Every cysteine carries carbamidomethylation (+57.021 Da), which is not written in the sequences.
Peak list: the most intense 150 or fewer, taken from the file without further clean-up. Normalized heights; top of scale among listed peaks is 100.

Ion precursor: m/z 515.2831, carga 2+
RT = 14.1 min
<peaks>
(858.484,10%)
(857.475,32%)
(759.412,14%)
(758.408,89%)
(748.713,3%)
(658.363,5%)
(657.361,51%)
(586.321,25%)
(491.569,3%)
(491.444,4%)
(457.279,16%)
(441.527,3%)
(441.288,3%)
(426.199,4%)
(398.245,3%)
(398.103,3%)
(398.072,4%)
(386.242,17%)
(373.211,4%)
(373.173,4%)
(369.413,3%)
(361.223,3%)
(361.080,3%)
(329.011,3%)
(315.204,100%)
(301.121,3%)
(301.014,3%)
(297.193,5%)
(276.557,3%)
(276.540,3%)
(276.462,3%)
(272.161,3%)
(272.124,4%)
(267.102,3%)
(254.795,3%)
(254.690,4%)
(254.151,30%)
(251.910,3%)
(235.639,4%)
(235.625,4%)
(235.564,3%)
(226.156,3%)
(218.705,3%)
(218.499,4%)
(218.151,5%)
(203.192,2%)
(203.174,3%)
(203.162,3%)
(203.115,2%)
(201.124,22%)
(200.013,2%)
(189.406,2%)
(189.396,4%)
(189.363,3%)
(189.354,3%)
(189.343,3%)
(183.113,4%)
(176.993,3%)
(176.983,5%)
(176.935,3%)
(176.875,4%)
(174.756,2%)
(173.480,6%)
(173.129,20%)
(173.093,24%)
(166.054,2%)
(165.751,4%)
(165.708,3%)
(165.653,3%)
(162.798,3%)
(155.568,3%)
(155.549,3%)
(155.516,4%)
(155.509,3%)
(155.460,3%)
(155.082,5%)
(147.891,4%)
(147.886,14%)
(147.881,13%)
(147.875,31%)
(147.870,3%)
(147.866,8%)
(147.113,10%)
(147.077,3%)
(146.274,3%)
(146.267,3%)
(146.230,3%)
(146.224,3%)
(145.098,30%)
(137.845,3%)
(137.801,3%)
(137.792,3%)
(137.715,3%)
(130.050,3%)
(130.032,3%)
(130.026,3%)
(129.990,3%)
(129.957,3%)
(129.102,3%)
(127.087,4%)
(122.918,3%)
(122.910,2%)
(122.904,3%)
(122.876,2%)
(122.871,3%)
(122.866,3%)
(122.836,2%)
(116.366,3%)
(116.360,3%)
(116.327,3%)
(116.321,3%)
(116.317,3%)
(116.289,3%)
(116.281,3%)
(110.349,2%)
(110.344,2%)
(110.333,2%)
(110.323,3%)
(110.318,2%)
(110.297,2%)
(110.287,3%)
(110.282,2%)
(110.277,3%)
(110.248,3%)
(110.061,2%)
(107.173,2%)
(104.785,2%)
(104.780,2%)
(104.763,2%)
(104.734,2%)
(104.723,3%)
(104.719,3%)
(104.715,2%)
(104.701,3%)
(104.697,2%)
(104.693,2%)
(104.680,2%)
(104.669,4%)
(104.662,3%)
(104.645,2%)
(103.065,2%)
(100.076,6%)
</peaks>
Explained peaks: y1 147.113, y2 218.151, y3 315.204, y4 386.242, y5 457.279, y6 586.321, y7 657.361, y8 758.408, y9 857.475, b2 173.093, b3 272.161, b4 373.211, y1-H2O 129.102, y2-NH3 201.124, y3-H2O 297.193, b2-H2O 155.082, b3-H2O 254.151, a2 145.098, int(AEA) 272.124, int(TAEA) 373.173, y7 iso1 658.363, y8 iso1 759.412, y9 iso1 858.484
Suggested sequence: ATVTAEAAPAK
How sure: 0.99
Intensity explained: 54%
Backbone bonds with an ion: 9 of 10
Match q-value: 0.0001
Protein: Translation initiation factor IF-2 (infB, Q72ER1)
Position in protein: 173-183
Order not fixed by the main ion series: A1-T2

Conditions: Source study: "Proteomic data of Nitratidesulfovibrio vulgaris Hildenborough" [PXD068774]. The sample material stems from Nitratidesulfovibrio vulgaris str. Hildenborough. Conditions of this sample: strain: Hildenborough DSM 644; material: whole cell pellet; treatment: no sulfamethoxazole; dose: 0 µM; medium: hydrogen, acetate, sulfate; time: day 31, late stationary phase; extract: tryptic digest of crude extract. The peptides result from digestion with trypsin. Acquisition details: instrument Orbitrap Fusion, fragmentation HCD.